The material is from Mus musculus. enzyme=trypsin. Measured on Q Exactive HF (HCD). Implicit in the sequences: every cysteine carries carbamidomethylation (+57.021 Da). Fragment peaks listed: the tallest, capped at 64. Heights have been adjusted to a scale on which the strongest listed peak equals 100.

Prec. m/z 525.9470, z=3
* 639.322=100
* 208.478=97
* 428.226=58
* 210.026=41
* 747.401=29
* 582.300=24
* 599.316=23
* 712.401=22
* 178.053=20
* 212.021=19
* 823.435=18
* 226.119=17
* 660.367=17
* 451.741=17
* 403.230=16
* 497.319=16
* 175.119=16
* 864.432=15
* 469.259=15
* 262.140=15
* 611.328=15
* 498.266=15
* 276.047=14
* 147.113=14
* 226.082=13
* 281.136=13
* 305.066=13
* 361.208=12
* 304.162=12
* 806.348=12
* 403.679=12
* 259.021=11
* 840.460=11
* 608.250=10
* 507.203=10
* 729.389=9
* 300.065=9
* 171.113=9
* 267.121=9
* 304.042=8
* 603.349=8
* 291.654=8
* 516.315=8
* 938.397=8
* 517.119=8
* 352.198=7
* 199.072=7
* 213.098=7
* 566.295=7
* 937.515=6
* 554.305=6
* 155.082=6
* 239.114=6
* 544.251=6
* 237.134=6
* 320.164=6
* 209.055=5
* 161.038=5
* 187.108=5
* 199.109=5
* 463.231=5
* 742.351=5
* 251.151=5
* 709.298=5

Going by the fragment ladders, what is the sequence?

The uncharged mass of the precursor at m/z 525.9470 (3+) is 1574.819 Da.

y series from the C-terminal end, starting value H2O + H+ (19.018):
y1 147.113: +128.095 = K
y2 262.140: +115.027 = D
y3 361.208: +99.068 = V
y4 498.266: +137.058 = H
y5 599.316: +101.050 = T
y6 712.401: +113.085 = L/I
y7 840.460: +128.059 = Q
y8 937.515: +97.055 = P
Delta mass, final y ion to intact peptide (MH+): 638.31 = a stretch of undetermined residues

b ions: N-terminus first, starting mass one proton (1.007):
b? 428.226: +427.219 = a stretch of undetermined residues
b? 582.300: +154.074 = tentatively G + P, order unknown
b? 639.322: +57.022 = G
b? 864.432: +225.110 = tentatively P + Q, order unknown

Partial sequence: [gap 427.219][gap 154.074]GPQLTHVDK. I and L are not distinguished.

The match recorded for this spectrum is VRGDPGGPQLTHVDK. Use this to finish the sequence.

427.219 = VRGD (calculated 427.218)
154.074 = PG (calculated 154.074)
The whole peptide comes to 1574.817 Da, against 1574.819 measured.

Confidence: 0.99
Matched peaks: [(147.113, "y1"), (262.140, "y2"), (291.654, "b6²⁺"), (320.164, "b7²⁺"), (352.198, "internal LTH"), (361.208, "y3"), (428.226, "b4"), (469.259, "y8²⁺"), (498.266, "y4"), (554.305, "a6"), (566.295, "y11-NH3²⁺"), (582.300, "b6"), (599.316, "y5"), (611.328, "a7"), (639.322, "b7"), (712.401, "y6"), (823.435, "y7-NH3"), (840.460, "y7"), (864.432, "b9"), (937.515, "y8")]